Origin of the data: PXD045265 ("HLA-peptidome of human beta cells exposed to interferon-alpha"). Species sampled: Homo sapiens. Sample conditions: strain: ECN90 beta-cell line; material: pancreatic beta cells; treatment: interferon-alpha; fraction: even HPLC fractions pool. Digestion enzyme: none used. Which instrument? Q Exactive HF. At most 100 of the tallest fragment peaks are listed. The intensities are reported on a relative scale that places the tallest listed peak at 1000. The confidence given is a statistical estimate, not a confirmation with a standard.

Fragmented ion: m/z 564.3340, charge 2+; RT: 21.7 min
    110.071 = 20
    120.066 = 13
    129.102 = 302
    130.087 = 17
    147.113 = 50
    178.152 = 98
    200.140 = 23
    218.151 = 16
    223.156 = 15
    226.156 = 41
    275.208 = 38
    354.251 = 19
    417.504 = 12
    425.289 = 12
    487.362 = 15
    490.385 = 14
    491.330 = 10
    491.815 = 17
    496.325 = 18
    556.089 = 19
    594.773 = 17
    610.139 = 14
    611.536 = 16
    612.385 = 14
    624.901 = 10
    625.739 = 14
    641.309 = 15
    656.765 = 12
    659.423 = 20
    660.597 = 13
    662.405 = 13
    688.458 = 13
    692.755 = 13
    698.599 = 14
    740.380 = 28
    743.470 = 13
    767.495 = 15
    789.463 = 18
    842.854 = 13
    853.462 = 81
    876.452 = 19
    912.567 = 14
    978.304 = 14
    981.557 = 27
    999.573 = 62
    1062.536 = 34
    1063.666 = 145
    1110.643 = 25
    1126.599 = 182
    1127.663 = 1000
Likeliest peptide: KIM[Oxidation]HDVIKK
Confidence: fairly confident, 90%
Modified residues: oxidation on M3 | Molecular formula: C50H90N14O13S | Share of listed intensity explained: 63% | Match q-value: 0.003
Annotated peaks: y1 (147.113), y2 (275.208), y4 (487.362), y8 (999.573), b5 (641.309), b6 (740.380), b7 (853.462), b8 (981.557), y1-H2O (129.102), y1-NH3 (130.087), b7-CH4SO (789.463), precursor (1127.663), imm. H (110.071)